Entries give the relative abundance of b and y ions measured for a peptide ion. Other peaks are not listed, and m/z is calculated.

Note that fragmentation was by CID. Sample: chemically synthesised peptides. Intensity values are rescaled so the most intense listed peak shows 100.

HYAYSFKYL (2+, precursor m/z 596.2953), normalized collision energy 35
[530.748, 100] "b_8++"
[897.425, 60] "b_7"
[891.461, 34] "y_7"
[301.130, 32] "b_2"
[769.330, 32] "b_6"
[295.165, 30] "y_2"
[1054.524, 11] "y_8"
[820.424, 10] "y_6"
[423.260, 7] "y_3"
[535.230, 7] "b_4"
[372.167, 5] "b_3"
[622.262, 5] "b_5"
[657.361, 5] "y_5"
[449.216, 3] "b_7++"
[570.329, 3] "y_4"

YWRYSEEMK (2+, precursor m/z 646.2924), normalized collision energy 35
[1014.432, 100] "b_7"
[1145.472, 40] "b_8"
[885.389, 26] "b_6"
[278.153, 25] "y_2"
[786.334, 9] "y_6"
[564.761, 8] "y_8++"
[623.271, 8] "y_5"
[407.196, 7] "y_3"
[506.251, 7] "b_3"
[507.719, 5] "b_7++"
[942.435, 5] "y_7"
[573.240, 3] "b_8++"
[756.346, 3] "b_5"
[350.150, 2] "b_2"
[471.721, 2] "y_7++"
[536.238, 2] "y_4"
[669.314, 2] "b_4"
[268.623, 1] "y_4++"
[1128.514, 1] "y_8"

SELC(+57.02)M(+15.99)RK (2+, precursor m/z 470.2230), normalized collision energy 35
[362.186, 100] "y_5++"
[330.166, 41] "b_3"
[217.082, 29] "b_2"
[610.280, 28] "y_4"
[723.364, 25] "y_5"
[426.707, 10] "y_6++"
[450.249, 9] "y_3"
[793.333, 9] "b_6"
[303.214, 4] "y_2"
[305.644, 4] "y_4++"
[147.113, 3] "y_1"
[397.170, 2] "b_6++"
[490.197, 2] "b_4"

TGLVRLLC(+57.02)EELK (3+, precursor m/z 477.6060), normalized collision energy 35
[636.871, 100] "y_10++"
[665.382, 57] "y_11++"
[580.329, 54] "y_9++"
[530.795, 22] "y_8++"
[678.313, 12] "y_5"
[272.160, 9] "b_3"
[586.311, 8] "b_10++"
[260.197, 7] "y_2"
[159.076, 5] "b_2"
[371.229, 3] "b_4"
[377.253, 2] "b_7++"
[457.268, 2] "b_8++"
[518.282, 2] "y_4"
[521.789, 2] "b_9++"
[640.414, 2] "b_6"
[753.498, 2] "b_7"
[339.660, 1] "y_5++"
[791.397, 1] "y_6"

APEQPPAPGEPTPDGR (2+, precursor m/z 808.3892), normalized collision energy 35
[1190.580, 100] "y_12"
[595.794, 83] "y_12++"
[925.437, 61] "y_9"
[642.321, 26] "y_6"
[691.341, 26] "b_7"
[1093.527, 25] "y_11"
[426.198, 21] "b_4"
[974.458, 15] "b_10"
[1384.638, 10] "b_14"
[772.871, 8] "y_15++"
[1172.558, 8] "b_12"
[444.220, 5] "y_4"
[232.140, 4] "y_2"
[996.474, 4] "y_10"
[523.251, 3] "b_5"
[659.823, 3] "y_13++"
[1447.681, 3] "y_14"
[298.140, 2] "b_3"
[463.222, 2] "y_9++"
[547.267, 2] "y_11++"
[620.304, 2] "b_6"
[724.344, 2] "y_14++"
[771.363, 2] "y_7"
[828.385, 2] "y_8"
[1318.639, 2] "y_13"
[788.394, 1] "b_8"
[845.415, 1] "b_9"

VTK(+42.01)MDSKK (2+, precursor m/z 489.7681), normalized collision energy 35
[440.234, 100] "y_7++"
[608.307, 63] "y_5"
[778.413, 62] "y_6"
[389.710, 46] "y_6++"
[362.240, 30] "y_3"
[477.267, 25] "y_4"
[371.229, 23] "b_3"
[832.423, 23] "b_7"
[201.123, 18] "b_2"
[617.296, 16] "b_5"
[704.328, 14] "b_6"
[879.460, 14] "y_7"
[147.113, 12] "y_1"
[416.715, 12] "b_7++"
[275.208, 8] "y_2"
[502.269, 5] "b_4"
[304.657, 3] "y_5++"
[309.152, 2] "b_5++"

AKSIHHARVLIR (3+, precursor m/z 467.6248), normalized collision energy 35
[601.367, 100] "y_10++"
[557.851, 21] "y_9++"
[501.309, 13] "y_8++"
[432.780, 10] "y_7++"
[401.287, 7] "y_3"
[200.139, 5] "b_2"
[364.250, 3] "y_6++"
[269.161, 2] "b_5++"
[451.259, 2] "b_8++"
[613.878, 2] "b_11++"
[665.415, 2] "y_11++"
[175.119, 1] "y_1"
[287.171, 1] "b_3"
[537.314, 1] "b_5"

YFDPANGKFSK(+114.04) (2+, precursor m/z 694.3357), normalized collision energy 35
[962.505, 100] "y_8"
[426.166, 49] "b_3"
[539.270, 47] "y_9++"
[481.756, 44] "y_8++"
[1077.532, 26] "y_9"
[680.373, 23] "y_5"
[765.320, 14] "b_7"
[311.139, 13] "b_2"
[794.416, 13] "y_6"
[865.453, 12] "y_7"
[1127.516, 12] "b_10"
[261.156, 10] "y_1"
[495.256, 10] "y_3"
[612.804, 10] "y_10++"
[594.256, 9] "b_5"
[523.219, 8] "b_4"
[623.351, 8] "y_4"
[708.299, 8] "b_6"
[348.188, 6] "y_2"
[1040.484, 6] "b_9"
[893.415, 5] "b_8"
[564.261, 4] "b_10++"
[433.230, 3] "y_7++"
[520.745, 3] "b_9++"
[397.711, 2] "y_6++"

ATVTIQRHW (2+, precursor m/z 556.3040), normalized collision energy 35
[626.316, 100] "y_4"
[470.262, 93] "y_7++"
[454.259, 83] "b_8++"
[840.448, 69] "y_6"
[420.727, 66] "y_6++"
[907.511, 56] "b_8"
[739.400, 53] "y_5"
[498.257, 44] "y_3"
[770.452, 38] "b_7"
[520.785, 28] "y_8++"
[342.156, 22] "y_2"
[205.097, 16] "y_1"
[373.208, 16] "b_4"
[939.516, 15] "y_7"
[370.204, 8] "y_5++"
[173.092, 6] "b_2"
[486.292, 5] "b_5"
[272.160, 2] "b_3"
[313.662, 2] "y_4++"
[385.730, 2] "b_7++"
[614.351, 1] "b_6"

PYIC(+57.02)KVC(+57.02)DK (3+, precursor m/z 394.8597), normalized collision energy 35
[543.260, 100] "y_8++"
[461.728, 69] "y_7++"
[374.207, 27] "b_3"
[261.123, 23] "b_2"
[518.733, 18] "b_8++"
[405.186, 16] "y_6++"
[422.170, 16] "y_3"
[521.239, 16] "y_4"
[534.238, 8] "b_4"
[649.334, 8] "y_5"
[809.364, 8] "y_6"
[381.204, 7] "b_6++"
[147.113, 6] "y_1"
[262.140, 6] "y_2"
[662.333, 4] "b_5"
[325.171, 2] "y_5++"
[331.670, 2] "b_5++"
[131.574, 1] "y_2++"

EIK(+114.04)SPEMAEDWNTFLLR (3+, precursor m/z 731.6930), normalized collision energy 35
[763.446, 100] "y_6"
[975.973, 98] "y_15++"
[548.355, 89] "y_4"
[649.403, 76] "y_5"
[401.287, 62] "y_3"
[854.904, 58] "y_14++"
[949.525, 47] "y_7"
[1064.552, 47] "y_8"
[811.388, 45] "y_13++"
[1009.980, 43] "b_16++"
[288.203, 34] "y_2"
[1000.477, 25] "b_8"
[485.272, 23] "b_3"
[823.362, 22] "b_13++"
[953.438, 22] "b_15++"
[715.816, 21] "b_11++"
[772.838, 21] "b_12++"
[896.896, 20] "b_14++"
[632.820, 19] "y_10++"
[1193.595, 19] "y_9"
[475.266, 17] "y_7++"
[597.301, 17] "y_9++"
[698.340, 17] "y_11++"
[243.134, 12] "b_2"
[929.440, 11] "b_7"
[532.780, 10] "y_8++"
[565.263, 10] "b_9++"
[622.777, 9] "b_10++"
[572.304, 8] "b_4"
[798.399, 8] "b_6"
[669.357, 7] "b_5"
[762.861, 7] "y_12++"
[1129.519, 7] "b_9"
[1244.546, 6] "b_10"
[500.742, 5] "b_8++"
[1264.632, 4] "y_10"
[465.223, 3] "b_7++"
[325.205, 2] "y_5++"
[382.227, 2] "y_6++"
[1032.515, 2] "y_16++"

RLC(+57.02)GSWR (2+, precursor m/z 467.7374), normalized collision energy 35
[760.356, 100] "b_6"
[778.366, 75] "y_6"
[574.277, 70] "b_5"
[175.119, 64] "y_1"
[665.282, 50] "y_5"
[430.223, 23] "b_3"
[505.252, 20] "y_4"
[487.245, 14] "b_4"
[361.198, 10] "y_2"
[270.192, 9] "b_2"
[448.230, 7] "y_3"
[253.130, 6] "y_4++"
[389.687, 3] "y_6++"
[287.642, 2] "b_5++"
[333.145, 1] "y_5++"

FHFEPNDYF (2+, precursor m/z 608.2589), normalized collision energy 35
[525.719, 100] "b_8++"
[1050.432, 56] "b_8"
[561.246, 32] "b_4"
[887.368, 30] "b_7"
[655.272, 26] "y_5"
[329.150, 12] "y_2"
[444.177, 8] "y_3"
[772.341, 4] "b_6"
[432.203, 3] "b_3"
[285.135, 2] "b_2"
[784.315, 2] "y_6"
[558.219, 1] "y_4"
[931.383, 1] "y_7"